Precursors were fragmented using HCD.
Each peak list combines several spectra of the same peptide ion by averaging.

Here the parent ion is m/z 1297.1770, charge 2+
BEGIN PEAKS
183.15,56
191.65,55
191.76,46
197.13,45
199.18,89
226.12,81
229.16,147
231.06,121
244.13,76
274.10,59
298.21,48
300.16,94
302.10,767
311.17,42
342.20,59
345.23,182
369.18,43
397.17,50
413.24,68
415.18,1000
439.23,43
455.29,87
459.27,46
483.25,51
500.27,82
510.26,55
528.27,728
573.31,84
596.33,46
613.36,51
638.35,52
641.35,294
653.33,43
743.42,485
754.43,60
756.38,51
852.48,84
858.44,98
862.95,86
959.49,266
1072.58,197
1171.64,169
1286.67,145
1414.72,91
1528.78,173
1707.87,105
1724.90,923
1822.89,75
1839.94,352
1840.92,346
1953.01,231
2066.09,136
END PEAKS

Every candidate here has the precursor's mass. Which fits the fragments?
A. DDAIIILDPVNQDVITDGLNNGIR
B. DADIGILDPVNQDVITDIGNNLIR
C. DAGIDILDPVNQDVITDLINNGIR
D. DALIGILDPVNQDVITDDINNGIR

DDAIIILDPVNQDVITDGLNNGIR, choice A.

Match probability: 99%
Fragment ions: 197.13: int PV; 231.06: b2; 274.10: a3; 298.21: int AII; 300.16: int DAI; 302.10: b3; 311.17: int PVN; 342.20: int ILD; 345.23: y3; 397.17: b4-H2O; 413.24: int DAII; 415.18: b4; 439.23: int PVNQ; 455.29: int IILD; 459.27: y4; 500.27: a5; 510.26: b5-H2O; 528.27: b5; 573.31: y5; 613.36: a6; 641.35: b6; 653.33: int PVNQDV; 743.42: y7; 754.43: b7; 756.38: y14-NH3++; 858.44: y8; 862.95: y16++; 959.49: y9; 1072.58: y10; 1171.64: y11; 1286.67: y12; 1414.72: y13; 1528.78: y14; 1707.87: y16-NH3; 1724.90: y16; 1822.89: y17-NH3; 1839.94: y17; 1840.92: y17 13C; 1953.01: y18; 2066.09: y19